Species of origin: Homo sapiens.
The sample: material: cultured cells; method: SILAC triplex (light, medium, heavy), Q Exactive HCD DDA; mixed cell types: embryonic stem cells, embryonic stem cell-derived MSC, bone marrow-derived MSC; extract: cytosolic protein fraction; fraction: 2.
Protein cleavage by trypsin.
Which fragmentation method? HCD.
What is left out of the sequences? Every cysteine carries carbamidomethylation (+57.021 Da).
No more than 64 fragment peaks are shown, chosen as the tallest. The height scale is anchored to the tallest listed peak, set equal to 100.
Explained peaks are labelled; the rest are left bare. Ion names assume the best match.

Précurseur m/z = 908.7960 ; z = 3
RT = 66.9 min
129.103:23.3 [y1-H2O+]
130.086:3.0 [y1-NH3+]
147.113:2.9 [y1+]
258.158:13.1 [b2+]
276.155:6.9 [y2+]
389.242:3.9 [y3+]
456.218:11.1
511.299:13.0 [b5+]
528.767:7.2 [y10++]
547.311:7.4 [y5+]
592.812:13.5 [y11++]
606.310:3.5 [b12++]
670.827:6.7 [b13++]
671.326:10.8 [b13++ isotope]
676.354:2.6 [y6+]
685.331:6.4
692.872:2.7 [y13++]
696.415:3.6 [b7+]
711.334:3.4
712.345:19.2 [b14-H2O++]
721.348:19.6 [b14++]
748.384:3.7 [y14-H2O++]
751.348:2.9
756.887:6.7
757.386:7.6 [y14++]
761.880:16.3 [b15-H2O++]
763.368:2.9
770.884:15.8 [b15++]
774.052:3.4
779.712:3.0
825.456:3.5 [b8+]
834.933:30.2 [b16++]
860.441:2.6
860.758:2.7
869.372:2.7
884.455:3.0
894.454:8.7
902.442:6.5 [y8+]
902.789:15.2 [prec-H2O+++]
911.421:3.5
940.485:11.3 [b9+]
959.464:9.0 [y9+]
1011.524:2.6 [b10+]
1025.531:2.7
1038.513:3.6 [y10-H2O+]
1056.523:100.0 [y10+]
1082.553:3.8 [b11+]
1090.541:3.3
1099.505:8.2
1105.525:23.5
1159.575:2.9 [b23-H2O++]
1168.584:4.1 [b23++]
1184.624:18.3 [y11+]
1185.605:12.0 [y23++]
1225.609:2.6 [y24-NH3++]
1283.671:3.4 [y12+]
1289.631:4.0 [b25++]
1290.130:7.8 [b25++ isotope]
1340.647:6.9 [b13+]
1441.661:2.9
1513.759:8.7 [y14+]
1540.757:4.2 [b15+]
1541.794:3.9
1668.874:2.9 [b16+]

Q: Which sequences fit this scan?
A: RTPGVGKEDAAEETVKPGPEEGTLEK
Confidence in the match: confident

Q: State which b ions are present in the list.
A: b2, b5, b7, b8, b9, b10, b11, b12, b13, b14, b15, b16, b23 and b25.

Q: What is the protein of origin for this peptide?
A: Microtubule-associated protein 1A (MAP1A, P78559), residues 1035 to 1060.